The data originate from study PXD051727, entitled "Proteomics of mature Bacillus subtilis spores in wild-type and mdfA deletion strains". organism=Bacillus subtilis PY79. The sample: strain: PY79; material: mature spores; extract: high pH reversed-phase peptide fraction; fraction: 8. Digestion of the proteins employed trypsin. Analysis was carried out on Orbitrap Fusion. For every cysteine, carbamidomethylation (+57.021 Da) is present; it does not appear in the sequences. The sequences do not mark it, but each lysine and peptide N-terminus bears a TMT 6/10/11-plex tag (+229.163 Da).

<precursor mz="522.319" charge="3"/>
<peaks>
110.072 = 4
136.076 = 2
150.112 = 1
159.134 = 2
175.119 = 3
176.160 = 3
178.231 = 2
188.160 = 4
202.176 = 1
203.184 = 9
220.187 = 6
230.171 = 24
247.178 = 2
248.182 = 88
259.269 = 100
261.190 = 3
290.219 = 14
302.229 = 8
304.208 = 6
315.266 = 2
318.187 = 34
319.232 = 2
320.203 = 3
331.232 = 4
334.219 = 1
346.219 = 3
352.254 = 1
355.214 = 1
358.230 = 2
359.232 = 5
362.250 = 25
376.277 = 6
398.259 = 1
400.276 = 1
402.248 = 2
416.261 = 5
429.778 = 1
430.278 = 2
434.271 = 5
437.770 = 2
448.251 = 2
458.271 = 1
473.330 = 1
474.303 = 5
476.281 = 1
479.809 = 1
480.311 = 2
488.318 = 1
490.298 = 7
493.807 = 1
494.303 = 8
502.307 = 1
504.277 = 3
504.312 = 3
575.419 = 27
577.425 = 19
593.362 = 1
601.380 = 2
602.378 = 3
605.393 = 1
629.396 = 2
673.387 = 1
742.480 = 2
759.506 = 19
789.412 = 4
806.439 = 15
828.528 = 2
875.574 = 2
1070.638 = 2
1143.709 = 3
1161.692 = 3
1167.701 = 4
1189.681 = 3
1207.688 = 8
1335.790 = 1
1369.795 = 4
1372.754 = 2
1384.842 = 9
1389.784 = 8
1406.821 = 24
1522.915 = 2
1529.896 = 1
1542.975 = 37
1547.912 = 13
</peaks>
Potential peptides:
#1 RGFTN[Deamidated]INRK, probability 0.40
Observed mass: 1563.935 Da
Ions assigned: 230.171 (intact tag); 759.506 (y_4); 806.439 (b_5); 376.277 (y_1); 789.412 (b_5-NH3); 629.396 (y_3-NH3); 742.480 (y_4-NH3); 437.770 (y_5²⁺)